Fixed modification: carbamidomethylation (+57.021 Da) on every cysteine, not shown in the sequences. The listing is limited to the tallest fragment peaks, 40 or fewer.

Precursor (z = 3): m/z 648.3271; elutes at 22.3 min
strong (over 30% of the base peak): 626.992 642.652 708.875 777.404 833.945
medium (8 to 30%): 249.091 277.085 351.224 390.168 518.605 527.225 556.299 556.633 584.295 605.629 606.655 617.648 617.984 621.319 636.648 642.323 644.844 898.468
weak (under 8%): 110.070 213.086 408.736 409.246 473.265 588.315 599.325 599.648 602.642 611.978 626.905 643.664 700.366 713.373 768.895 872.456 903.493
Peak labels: H immonium (110.070), b2-CH4SO (213.086), a2 (249.091), b2 (277.085), y5++ (351.224), b3 (390.168), y6++ (408.736), y12+++ (518.605), b4 (527.225), y13+++ (556.299), y13+++ 13C (556.633), precursor-CH4SO+++ (626.992), precursor-H2O+++ (642.323), precursor-NH3+++ (642.652), y10++ (644.844), y11-NH3++ (700.366), y11++ (708.875), y12-NH3++ (768.895), y12++ (777.404), y13++ (833.945), y14++ (898.468)
Possible identities: {"M(+15.99)ELHQLTEEDRERLK": 0.99}
Mods: oxidation on M1; Monoisotopic mass: 1941.9578 Da; Precursor error: +0.8 ppm; Observed mass: 1941.959 Da; Order not shown by the fragments: L6-E9, R11-K15

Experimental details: Species: Homo sapiens. The protein sample was treated with trypsin for digestion. Peptides were fragmented with HCD.